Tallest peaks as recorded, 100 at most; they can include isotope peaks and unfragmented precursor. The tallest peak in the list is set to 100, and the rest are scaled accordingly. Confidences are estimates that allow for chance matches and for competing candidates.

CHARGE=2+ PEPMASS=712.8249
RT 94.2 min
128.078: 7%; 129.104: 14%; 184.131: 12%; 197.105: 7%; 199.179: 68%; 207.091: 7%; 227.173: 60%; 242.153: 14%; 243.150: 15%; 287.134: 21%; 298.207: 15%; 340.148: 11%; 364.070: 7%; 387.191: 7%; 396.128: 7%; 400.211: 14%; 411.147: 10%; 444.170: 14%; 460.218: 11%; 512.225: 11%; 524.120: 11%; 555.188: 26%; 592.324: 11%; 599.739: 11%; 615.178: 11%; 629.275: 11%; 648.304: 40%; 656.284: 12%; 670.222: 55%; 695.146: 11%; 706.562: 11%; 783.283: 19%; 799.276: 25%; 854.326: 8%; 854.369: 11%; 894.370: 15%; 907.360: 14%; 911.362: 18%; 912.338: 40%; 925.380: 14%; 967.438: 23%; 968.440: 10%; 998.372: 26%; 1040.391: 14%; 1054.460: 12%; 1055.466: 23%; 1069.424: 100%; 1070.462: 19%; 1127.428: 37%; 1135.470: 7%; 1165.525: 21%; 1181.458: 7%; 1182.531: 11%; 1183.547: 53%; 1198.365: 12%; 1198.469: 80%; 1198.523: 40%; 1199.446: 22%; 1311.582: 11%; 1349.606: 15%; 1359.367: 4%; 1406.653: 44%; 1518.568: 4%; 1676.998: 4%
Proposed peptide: IIASQLDC[Glutathione]EK, 0.85
Chemical formula: C57H97N15O23S2 | Error: +2.1 ppm | Share of listed intensity explained: 28% | Bond coverage: 5 of 9 | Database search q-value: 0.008 | Residues the ladder does not order: L6-K10
Fragment annotation: y(5) = 912.34; y(6) = 1040.39; y(7) = 1127.43; y(8) = 1198.47; y(8)++ = 599.74; y(9)++ = 656.28; b(2) = 227.17; b(3) = 298.21; y(8)-NH3 = 1181.46; a(2) = 199.18; internal ASQ = 287.13

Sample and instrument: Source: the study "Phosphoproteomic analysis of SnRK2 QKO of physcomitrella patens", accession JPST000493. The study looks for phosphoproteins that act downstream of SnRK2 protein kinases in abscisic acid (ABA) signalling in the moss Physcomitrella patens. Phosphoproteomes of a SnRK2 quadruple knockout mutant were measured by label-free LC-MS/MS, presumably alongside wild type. Sample details: organism: Physcomitrella patens. Enzyme used for proteolysis: trypsin. The spectra were recorded on TripleTOF 5600.